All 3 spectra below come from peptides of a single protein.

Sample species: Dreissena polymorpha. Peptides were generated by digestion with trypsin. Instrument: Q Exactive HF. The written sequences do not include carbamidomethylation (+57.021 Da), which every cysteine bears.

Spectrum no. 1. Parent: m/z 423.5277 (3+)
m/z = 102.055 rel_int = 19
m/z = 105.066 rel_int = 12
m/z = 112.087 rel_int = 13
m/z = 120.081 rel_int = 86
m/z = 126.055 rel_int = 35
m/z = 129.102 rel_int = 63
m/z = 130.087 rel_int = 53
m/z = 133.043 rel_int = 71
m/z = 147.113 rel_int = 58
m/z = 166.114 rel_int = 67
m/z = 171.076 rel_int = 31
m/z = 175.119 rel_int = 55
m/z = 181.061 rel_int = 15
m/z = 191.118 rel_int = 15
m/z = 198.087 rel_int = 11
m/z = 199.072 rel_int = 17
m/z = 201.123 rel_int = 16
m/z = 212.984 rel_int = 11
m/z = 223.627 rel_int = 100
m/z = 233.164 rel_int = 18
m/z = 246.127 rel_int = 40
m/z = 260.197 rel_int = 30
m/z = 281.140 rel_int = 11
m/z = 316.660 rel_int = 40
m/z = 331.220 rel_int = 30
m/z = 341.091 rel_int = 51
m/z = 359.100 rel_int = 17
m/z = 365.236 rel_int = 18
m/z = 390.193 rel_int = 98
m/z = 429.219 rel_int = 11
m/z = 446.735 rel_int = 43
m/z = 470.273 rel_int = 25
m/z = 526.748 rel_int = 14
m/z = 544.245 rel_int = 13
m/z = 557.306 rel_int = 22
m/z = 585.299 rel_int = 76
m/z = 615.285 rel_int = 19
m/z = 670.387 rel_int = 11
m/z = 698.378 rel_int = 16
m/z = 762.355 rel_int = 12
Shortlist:
  ESCLFADDRR (0.99)
Fragment matches: 102.055 a1 | 112.087 imm. R-NH3 | 120.081 imm. F | 133.043 imm. C(cam) | 166.114 y2^2+ | 175.119 y1 | 199.072 b2-H2O | 223.627 y3^2+ | 281.140 y4^2+ | 316.660 y5^2+ | 331.220 y2 | 359.100 b3-H2O | 390.193 y6^2+ | 429.219 y3-NH3 | 446.735 y7^2+ | 526.748 y8^2+ | 544.245 y4-NH3 | 615.285 y5-NH3 | 762.355 y6-NH3

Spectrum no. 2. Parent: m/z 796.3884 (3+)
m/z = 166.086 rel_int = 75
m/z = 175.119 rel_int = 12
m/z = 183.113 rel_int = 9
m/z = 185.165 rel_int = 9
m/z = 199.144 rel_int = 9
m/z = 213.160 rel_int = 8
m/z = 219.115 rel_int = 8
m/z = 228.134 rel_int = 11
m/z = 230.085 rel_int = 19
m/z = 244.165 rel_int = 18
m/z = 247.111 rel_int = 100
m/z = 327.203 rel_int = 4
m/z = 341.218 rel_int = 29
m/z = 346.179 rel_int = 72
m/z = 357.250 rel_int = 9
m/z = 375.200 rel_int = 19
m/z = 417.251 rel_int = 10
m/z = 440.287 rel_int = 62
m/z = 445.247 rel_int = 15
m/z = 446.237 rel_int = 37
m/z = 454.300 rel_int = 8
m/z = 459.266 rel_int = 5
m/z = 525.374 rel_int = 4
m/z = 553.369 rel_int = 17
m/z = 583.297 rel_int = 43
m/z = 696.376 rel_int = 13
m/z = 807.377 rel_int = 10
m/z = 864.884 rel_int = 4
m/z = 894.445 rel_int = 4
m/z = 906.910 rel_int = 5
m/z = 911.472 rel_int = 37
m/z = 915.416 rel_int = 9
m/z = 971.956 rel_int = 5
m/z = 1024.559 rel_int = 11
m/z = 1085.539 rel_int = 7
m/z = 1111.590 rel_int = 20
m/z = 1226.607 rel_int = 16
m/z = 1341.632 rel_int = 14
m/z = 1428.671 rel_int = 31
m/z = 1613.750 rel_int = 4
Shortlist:
  VM[Oxidation]VVITDGQSDDSINTLHAAER (0.99)
Fragment matches: 175.119 y1 | 183.113 b2-CH4SO | 185.165 int. VI-CO | 199.144 int. VV | 213.160 int. VI | 219.115 a2 | 228.134 int. IN | 247.111 b2 | 346.179 b3 | 375.200 y3 | 417.251 a4 | 445.247 b4 | 446.237 y4 | 459.266 int. M[Oxidation]VVI | 583.297 y5 | 696.376 y6 | 807.377 y15^2+ | 864.884 y16^2+ | 894.445 y8-NH3 | 906.910 y17-NH3^2+ | 911.472 y8 | 915.416 y17^2+ | 971.956 y18^2+ | 1024.559 y9 | 1111.590 y10 | 1226.607 y11 | 1341.632 y12 | 1428.671 y13 | 1613.750 y15

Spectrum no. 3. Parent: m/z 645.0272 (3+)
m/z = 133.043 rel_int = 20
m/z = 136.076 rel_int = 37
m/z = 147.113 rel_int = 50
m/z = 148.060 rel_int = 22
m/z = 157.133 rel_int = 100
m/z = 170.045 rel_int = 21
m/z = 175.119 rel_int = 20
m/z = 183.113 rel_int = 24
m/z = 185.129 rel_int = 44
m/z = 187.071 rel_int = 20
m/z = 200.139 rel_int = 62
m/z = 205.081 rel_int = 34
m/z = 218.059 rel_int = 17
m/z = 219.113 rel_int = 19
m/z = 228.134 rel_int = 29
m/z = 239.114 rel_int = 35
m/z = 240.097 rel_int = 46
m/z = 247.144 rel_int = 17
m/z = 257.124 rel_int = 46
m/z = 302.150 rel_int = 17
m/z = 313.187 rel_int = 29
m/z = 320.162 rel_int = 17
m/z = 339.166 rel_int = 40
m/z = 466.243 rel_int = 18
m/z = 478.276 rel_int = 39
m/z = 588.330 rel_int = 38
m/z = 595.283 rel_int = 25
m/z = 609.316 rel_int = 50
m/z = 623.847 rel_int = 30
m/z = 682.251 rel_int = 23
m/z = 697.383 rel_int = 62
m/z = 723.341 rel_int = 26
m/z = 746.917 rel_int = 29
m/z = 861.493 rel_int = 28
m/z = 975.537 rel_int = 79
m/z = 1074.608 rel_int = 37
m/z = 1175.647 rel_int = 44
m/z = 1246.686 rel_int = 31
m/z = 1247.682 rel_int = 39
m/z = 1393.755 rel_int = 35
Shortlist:
  ALQQVFATVNGARPYAVK (0.99)
Fragment matches: 136.076 imm. Y | 147.113 y1 | 157.133 a2 | 185.129 b2 | 200.139 int. QV-CO | 219.113 int. FA | 228.134 int. QV | 247.144 int. VF | 257.124 int. QQ | 302.150 int. FAT-H2O | 313.187 b3 | 320.162 int. FAT | 588.330 y11^2+ | 623.847 y12^2+ | 697.383 y13^2+ | 746.917 y14^2+ | 861.493 y8 | 975.537 y9 | 1074.608 y10 | 1175.647 y11 | 1246.686 y12 | 1247.682 y12 iso1 | 1393.755 y13

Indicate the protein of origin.
Uncharacterized protein (DPMN_163179, A0A9D4ERL0).

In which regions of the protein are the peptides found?
ESCLFADDRR (47-56), ALQQVFATVNGARPYAVK (274-291), VMVVITDGQSDDSINTLHAAER (292-313).

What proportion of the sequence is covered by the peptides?
The peptides cover 50 of the 724 residues, i.e. 7%.